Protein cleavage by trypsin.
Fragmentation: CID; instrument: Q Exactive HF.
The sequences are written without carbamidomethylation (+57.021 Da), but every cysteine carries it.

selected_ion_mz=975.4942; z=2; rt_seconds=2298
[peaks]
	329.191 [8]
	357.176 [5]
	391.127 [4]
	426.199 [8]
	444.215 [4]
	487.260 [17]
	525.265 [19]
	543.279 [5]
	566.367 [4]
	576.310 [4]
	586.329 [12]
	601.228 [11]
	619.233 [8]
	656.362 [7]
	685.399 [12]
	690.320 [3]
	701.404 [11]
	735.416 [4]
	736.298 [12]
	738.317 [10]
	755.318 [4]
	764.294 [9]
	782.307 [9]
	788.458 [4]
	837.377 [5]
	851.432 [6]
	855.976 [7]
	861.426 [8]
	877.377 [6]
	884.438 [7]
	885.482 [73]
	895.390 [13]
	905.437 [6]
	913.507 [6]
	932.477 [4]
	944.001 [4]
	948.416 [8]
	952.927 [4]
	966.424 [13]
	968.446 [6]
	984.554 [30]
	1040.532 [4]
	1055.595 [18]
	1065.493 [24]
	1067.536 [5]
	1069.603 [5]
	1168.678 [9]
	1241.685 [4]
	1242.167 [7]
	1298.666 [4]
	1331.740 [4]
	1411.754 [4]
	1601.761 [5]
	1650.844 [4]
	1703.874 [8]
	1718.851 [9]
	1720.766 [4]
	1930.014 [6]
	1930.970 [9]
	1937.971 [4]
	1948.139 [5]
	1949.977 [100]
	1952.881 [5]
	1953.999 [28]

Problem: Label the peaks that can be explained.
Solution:
701.404  y6
885.482  y8
984.554  y9
1055.595  y10
1168.678  y11
1331.740  y12
1650.844  y15
861.426  y16²⁺
357.176  b4
619.233  b6
782.307  b7
895.390  b8
966.424  b9
1065.493  b10
586.329  y5-H2O
1703.874  y16-H2O
601.228  b6-H2O
764.294  b7-H2O
877.377  b8-H2O
948.416  b9-H2O
1949.977  p
391.127  AGM[+15.9949]D internal

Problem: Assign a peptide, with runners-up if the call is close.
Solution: EVAGM[+15.9949]DYLAVPSPLAWSK
Est. probability: 99%
Other contenders: none found

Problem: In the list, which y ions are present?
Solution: y6, y8, y9, y10, y11, y12, y15 and y16.

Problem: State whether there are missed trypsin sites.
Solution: It has none.